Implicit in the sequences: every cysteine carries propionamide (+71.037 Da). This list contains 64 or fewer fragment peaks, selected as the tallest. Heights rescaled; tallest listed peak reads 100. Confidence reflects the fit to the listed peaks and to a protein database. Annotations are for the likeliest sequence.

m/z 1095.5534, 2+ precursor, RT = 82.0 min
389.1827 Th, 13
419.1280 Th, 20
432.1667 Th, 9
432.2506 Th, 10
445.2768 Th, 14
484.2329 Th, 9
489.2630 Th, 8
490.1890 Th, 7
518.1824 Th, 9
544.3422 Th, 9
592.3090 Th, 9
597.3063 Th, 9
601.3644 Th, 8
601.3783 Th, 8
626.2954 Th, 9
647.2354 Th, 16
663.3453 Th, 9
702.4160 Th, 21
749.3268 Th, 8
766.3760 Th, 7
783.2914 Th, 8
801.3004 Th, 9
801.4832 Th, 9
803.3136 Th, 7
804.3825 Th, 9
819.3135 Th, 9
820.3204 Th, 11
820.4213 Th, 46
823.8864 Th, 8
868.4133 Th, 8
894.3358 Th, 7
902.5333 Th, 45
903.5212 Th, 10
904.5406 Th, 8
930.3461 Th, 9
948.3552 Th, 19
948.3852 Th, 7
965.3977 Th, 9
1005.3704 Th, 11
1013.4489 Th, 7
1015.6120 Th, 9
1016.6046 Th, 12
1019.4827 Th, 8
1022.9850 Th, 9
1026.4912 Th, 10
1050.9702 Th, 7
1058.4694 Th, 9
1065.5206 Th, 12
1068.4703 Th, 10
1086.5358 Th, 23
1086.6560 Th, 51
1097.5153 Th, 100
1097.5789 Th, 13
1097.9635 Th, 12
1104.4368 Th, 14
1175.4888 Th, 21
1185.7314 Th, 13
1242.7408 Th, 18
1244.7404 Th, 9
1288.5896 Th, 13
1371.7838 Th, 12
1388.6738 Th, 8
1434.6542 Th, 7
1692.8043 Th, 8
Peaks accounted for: 419.1280: b3 | 445.2768: y4 | 518.1824: b4 | 544.3422: y5 | 601.3644: y6 | 647.2354: b5 | 702.4160: y7 | 801.3004: b7-H2O | 801.4832: y8 | 819.3135: b7 | 902.5333: y9 | 930.3461: b8-H2O | 948.3552: b8 | 1005.3704: b9 | 1015.6120: y10 | 1086.5358: p-H2O²⁺ | 1086.6560: y11 | 1104.4368: b10 | 1175.4888: b11 | 1185.7314: y12 | 1242.7408: y13 | 1288.5896: b12 | 1371.7838: y14
Top candidate: CEDVETAEGVALTVTGVAQVK
Chance of being right: 99%
Formula: C92H156N24O35S; Theoretical neutral mass: 2189.0886 Da; Error: +1.7 ppm; Order not shown by the fragments: C1-D3, T6-A7, A18-K21

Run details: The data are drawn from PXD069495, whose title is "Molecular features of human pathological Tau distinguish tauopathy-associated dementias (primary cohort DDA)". The sample is from Homo sapiens. The sample: material: cerebral cortex; clinical group: chronic traumatic encephalopathy; extract: sarkosyl-insoluble fraction. The enzyme used for digestion was trypsin. Note that the instrument was timsTOF Pro.